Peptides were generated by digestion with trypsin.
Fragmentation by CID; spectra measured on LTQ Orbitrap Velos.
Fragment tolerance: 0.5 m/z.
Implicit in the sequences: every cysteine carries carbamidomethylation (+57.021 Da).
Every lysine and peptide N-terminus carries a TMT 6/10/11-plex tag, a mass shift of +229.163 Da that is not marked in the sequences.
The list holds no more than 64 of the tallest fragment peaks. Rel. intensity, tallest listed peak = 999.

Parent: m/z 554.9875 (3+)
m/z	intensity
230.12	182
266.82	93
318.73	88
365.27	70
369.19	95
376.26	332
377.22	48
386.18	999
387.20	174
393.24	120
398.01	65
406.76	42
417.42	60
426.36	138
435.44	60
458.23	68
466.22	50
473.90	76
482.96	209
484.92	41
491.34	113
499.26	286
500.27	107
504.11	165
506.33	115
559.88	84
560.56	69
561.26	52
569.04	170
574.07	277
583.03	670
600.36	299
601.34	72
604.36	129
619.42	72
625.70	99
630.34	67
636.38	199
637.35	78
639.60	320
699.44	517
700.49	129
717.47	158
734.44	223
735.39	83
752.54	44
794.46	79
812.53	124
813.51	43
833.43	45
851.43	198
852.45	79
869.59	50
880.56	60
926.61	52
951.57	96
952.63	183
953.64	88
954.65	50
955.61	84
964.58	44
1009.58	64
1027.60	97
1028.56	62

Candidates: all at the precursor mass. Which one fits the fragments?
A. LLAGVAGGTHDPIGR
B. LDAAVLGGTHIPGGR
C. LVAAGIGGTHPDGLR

B, sequence LDAAVLGGTHIPGGR.

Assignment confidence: confident, 99%
Matched peaks: 318.73 y6++, 369.19 y7++ or y4-NH3, 386.18 y4, 387.20 y4 M+1, 426.36 y9++ or b7-H2O++, 458.23 b2, 473.90 y10-H2O++, 482.96 y10++, 499.26 y5, 500.27 y5 M+1, 574.07 b10-H2O++, 583.03 b10++, 600.36 b4, 601.34 b4 M+1, 619.42 y6-NH3, 630.34 b11-H2O++, 636.38 y6, 637.35 y6 M+1, 639.60 b11++, 699.44 b5, 700.49 b5 M+1, 812.53 b6, 813.51 b6 M+1, 833.43 y9-H2O, 851.43 y9, 852.45 y9 M+1, 869.59 b7, 926.61 b8, 964.58 y10, 1009.58 b9-H2O, 1027.60 b9, 1028.56 b9 M+1